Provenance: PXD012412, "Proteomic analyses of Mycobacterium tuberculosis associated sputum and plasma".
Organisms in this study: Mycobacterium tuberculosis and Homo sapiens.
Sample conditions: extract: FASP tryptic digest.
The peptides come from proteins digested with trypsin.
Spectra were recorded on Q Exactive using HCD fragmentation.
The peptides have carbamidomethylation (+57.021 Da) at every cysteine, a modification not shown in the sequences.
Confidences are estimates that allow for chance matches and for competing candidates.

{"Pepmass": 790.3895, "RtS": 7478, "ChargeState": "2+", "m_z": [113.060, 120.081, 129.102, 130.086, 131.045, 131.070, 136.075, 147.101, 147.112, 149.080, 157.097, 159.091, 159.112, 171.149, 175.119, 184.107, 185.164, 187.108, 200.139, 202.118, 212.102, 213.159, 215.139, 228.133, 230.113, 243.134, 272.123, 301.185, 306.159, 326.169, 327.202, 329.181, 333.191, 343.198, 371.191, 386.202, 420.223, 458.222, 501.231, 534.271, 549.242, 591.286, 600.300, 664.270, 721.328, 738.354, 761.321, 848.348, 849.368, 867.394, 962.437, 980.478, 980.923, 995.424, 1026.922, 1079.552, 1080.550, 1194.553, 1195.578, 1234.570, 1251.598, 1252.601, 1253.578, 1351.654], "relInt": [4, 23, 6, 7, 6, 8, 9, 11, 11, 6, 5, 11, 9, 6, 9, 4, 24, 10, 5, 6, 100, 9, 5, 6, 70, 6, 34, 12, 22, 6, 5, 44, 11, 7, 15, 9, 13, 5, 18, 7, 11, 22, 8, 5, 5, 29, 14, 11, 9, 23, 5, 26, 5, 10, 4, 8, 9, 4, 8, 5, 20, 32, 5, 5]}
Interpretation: (carb)-SVVGDVLEFGNSWK (90%)
PTMs: carbamylation on the N-terminus
Calculated mass: 1578.7678 Da
Error: -2.1 ppm
Matched intensity: 70%
From protein: Mucin-5AC (MUC5AC, P98088)
Position in protein: 1053-1066
Taxon: Homo sapiens
Fragment ions: 212.10: b2-H2O+; 230.11: b2+; 329.18: b3+; 272.12: VGD internal; 738.35: y6+; 980.48: y8+; 185.16: VL-CO internal; 120.08: imm. F; 867.39: y7+; 591.29: y5+; 1251.60: y11+; 501.23: b5+; 371.19: VVGD internal; 420.22: y3+; 301.19: a3+; 159.09: imm. W; 147.11: y1+; 333.19: y2+; 213.16: VL internal; 1080.55: y9+ isotope; 386.20: b4+; 600.30: b6+; 1079.55: y9+; 130.09: y1-NH3+; 534.27: y4+; 202.12: a2+; 129.10: y1-H2O+; 131.05: b1+; 243.13: LE internal; 721.33: y6-NH3+; 215.14: LE-CO internal; 1234.57: y11-NH3+; 157.10: VG internal